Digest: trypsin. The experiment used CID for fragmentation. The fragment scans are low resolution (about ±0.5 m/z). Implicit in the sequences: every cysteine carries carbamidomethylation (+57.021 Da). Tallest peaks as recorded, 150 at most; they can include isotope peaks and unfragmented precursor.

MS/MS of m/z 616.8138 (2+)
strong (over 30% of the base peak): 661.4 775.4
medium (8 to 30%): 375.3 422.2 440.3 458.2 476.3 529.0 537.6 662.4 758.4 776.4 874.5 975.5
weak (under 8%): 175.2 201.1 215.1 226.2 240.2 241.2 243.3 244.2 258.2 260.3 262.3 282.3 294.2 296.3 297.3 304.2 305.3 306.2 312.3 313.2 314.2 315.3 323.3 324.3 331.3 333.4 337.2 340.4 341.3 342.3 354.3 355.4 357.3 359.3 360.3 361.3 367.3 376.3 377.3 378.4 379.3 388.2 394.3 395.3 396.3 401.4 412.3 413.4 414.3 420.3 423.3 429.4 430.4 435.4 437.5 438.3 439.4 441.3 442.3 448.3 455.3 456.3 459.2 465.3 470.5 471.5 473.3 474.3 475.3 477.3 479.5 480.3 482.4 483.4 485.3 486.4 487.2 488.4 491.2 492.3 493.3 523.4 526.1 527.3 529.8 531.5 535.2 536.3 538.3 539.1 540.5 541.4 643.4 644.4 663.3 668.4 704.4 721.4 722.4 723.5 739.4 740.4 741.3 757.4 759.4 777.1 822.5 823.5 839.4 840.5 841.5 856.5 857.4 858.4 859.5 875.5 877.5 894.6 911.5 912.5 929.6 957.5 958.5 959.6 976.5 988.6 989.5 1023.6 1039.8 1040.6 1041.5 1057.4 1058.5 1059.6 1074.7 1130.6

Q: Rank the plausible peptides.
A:
1. GTVTVNGQTAER 0.99

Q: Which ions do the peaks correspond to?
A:
- 240.2: b3-18
- 304.2: y2
- 341.3: b4-18
- 359.3: b4
- 360.3: b4 iso1
- 375.3: y3
- 376.3: y3 iso1
- 430.4: a5
- 440.3: b5-18
- 458.2: b5 or y4-18
- 476.3: y4
- 477.3: y4 iso1
- 488.4: y9(2+)
- 529.0: y10-18(2+)
- 643.4: y6-18
- 661.4: y6
- 662.4: y6 iso1
- 739.4: b8-18
- 740.4: b8-17
- 741.3: b8-17 iso1
- 758.4: y7-17
- 759.4: y7-17 iso1
- 775.4: y7
- 776.4: y7 iso1
- 857.4: y8-17
- 858.4: b9
- 859.5: b9 iso1
- 874.5: y8
- 875.5: y8 iso1
- 911.5: b10-18
- 958.5: y9-17
- 959.6: y9-17 iso1
- 975.5: y9
- 976.5: y9 iso1
- 1058.5: b11
- 1059.6: b11 iso1

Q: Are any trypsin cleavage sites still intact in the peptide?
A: None were missed.

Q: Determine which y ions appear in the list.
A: y2, y3, y4, y6, y7, y8 and y9.

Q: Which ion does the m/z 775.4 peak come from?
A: The ion y7 accounts for m/z 775.4: the last 7 residues (NGQTAER), charge 1+.

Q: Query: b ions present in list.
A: b4, b9 and b11.